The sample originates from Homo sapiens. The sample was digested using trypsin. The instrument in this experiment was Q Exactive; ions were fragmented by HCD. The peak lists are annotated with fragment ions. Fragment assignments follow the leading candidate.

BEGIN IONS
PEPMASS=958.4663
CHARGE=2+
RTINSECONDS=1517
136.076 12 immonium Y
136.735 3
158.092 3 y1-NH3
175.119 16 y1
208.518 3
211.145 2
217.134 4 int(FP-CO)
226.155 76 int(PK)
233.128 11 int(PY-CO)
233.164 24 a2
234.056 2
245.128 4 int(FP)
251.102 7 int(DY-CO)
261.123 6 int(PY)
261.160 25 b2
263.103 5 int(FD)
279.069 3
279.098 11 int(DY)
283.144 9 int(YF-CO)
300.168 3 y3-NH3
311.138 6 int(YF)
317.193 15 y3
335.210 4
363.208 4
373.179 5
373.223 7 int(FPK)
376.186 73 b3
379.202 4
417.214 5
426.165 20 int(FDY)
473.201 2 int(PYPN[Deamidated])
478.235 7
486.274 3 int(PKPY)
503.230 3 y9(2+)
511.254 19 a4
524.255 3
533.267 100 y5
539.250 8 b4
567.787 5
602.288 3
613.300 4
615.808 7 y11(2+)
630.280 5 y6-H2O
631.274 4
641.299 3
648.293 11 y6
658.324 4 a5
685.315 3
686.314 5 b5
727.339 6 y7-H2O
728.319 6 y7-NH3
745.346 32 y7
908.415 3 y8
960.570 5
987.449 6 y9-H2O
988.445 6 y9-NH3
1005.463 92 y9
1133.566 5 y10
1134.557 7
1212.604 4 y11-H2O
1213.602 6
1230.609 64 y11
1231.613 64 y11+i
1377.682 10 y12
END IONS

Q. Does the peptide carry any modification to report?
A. Yes, this peptide carries deamidation on N11.

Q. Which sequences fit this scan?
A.
  LFDYFPKPYPN[Deamidated]SEAAR, 99%